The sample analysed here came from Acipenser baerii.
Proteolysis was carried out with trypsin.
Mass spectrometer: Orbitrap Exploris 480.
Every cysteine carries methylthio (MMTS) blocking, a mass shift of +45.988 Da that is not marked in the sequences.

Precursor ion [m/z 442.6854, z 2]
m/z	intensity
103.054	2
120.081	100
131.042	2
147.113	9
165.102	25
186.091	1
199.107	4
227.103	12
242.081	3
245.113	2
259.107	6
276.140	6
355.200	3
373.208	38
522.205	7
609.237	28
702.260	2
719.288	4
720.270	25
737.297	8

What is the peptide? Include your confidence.
1) FQSCPEK (confidence 0.99)

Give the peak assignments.
120.081 immonium F | 373.208 y3 | 609.237 y5 | 720.270 y6-NH3 | 227.103 int. PE | 147.113 y1 | 737.297 y6 | 522.205 y4 | 259.107 b2-NH3 | 719.288 y6-H2O | 199.107 int. PE-CO | 355.200 y3-H2O

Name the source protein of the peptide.
Guanylate cyclase (EOD39_8564, A0A662YZ26, Acipenser ruthenus), residues 1731 to 1737 (shared; other genes: 2).

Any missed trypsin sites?
No, none.